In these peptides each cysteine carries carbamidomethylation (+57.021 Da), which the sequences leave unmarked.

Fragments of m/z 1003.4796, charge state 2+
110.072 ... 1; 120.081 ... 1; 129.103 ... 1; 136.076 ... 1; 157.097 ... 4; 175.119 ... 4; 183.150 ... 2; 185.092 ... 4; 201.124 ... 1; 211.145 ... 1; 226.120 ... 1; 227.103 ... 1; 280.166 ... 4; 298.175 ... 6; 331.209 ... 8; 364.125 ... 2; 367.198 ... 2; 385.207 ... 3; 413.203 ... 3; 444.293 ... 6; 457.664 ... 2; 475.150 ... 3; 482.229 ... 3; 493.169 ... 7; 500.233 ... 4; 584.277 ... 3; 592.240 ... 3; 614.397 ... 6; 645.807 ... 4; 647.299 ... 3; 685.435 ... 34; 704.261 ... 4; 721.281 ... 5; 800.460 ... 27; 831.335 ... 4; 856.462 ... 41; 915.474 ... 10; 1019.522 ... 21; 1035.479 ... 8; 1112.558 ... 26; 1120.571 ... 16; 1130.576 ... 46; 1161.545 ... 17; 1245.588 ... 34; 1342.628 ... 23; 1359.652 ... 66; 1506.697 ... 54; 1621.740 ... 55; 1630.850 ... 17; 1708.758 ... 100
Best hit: SPLSDFNDQSDDAGIIGVR
Match probability: 99%
PTMs: none; Molecular formula: C84H132N24O33; Calculated mass: 2004.9389 Da; Explained intensity: 77%; Source protein: 2-oxoglutarate dehydrogenase, mitochondrial (PPAR00522_LOCUS21743, A0A7S0YTI5); Neutral mass: 2004.945 Da
Assigned peaks:
ion	m/z
y16	1708.758
y13	1359.652
y15	1621.740
y14	1506.697
y11	1130.576
y7	685.435
y12	1245.588
y8	800.460
y11-H2O	1112.558
y13-NH3	1342.628
y9	915.474
y3	331.209
y6	614.397
y4	444.293
b3	298.175
b2	185.092
b5	500.233
y1	175.119
b3-H2O	280.166
a2	157.097
int(PLSD)	413.203
b5-H2O	482.229
b6	647.299
b4	385.207
b4-H2O	367.198
int(PL-CO)	183.150
int(PL)	211.145
int(LS)	201.124
imm F	120.081

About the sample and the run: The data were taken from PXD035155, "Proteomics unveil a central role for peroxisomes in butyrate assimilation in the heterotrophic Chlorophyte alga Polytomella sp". Species: Polytomella sp. SAG 198.80. Conditions of this sample: strain: SAG 198.80; material: cells; medium: HBP medium with butyrate (1 gC/L); time: exponential growth phase. Proteins were proteolysed with trypsin. The mass spectrometer used for acquisition was Q Exactive HF.